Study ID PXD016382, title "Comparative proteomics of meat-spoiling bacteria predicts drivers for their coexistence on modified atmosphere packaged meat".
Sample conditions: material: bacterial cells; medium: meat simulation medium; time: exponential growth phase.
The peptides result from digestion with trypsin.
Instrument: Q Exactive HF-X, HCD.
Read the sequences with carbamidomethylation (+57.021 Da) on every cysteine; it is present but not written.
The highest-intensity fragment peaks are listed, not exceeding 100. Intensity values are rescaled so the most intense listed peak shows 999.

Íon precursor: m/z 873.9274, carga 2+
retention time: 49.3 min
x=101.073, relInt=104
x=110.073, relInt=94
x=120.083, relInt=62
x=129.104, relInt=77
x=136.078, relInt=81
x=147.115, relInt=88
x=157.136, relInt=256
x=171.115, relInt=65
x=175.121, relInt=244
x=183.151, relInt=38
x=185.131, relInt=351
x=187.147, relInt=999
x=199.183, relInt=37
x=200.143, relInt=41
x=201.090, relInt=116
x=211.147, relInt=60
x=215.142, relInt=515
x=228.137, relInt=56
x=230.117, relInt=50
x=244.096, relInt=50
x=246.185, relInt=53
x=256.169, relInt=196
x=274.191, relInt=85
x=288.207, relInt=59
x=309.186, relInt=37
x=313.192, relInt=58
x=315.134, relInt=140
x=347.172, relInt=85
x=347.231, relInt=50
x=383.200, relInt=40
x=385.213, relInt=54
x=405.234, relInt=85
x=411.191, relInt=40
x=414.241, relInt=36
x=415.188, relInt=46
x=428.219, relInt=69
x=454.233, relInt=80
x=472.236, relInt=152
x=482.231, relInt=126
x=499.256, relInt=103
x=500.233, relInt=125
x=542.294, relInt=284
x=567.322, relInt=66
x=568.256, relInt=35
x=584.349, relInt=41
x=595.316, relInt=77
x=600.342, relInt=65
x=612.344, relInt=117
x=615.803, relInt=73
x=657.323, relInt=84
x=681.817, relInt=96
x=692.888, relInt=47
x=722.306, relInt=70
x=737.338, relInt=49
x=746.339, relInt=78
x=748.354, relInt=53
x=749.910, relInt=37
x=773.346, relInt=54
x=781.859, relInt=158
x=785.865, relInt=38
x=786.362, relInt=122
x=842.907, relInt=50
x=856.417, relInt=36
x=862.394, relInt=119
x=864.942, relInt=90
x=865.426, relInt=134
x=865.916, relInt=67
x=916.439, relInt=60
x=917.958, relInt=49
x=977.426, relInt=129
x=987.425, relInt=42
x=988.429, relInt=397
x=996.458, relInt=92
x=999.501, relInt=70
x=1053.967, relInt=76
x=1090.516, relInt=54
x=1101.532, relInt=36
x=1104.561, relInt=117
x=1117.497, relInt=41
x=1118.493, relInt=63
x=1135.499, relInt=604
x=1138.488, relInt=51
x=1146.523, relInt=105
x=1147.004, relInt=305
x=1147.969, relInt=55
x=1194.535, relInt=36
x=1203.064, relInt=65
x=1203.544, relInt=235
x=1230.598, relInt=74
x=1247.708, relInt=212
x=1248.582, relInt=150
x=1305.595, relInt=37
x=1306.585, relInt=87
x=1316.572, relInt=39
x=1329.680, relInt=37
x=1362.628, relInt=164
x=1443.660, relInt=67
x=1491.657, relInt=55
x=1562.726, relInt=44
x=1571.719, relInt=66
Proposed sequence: ALAENLFDSEDHMVR, very likely, 90%
Modified residues: none; Elemental formula: C74H115N21O26S; Theoretical neutral mass: 1745.8043 Da; Matched intensity: 41%; Protein match: Chaperone protein ClpB (clpB, A0A5F0MCG8); Residues: 623-637; Taxon: Carnobacterium divergens; Neutral mass: 1745.840 Da; Order not fixed by the main ion series: A1-L2, D8-S9
Fragment matches: 110.073 (immonium H), 120.083 (immonium F), 157.136 (a2), 175.121 (y1), 185.131 (b2), 256.169 (b3), 274.191 (y2), 315.134 (int(AEN)), 385.213 (b4), 405.234 (y3), 428.219 (int(LAEN)), 482.231 (b5-NH3), 499.256 (b5), 542.294 (y4), 568.256 (y9++), 584.349 (a6), 595.316 (b6-NH3), 612.344 (b6), 657.323 (y5), 681.817 (y11++), 737.338 (y12-H2O++), 746.339 (y12++), 773.346 (y13-NH3++), 781.859 (y13++), 786.362 (y6), 988.429 (y8), 1090.516 (b10), 1117.497 (y9-H2O), 1135.499 (y9), 1248.582 (y10), 1362.628 (y11)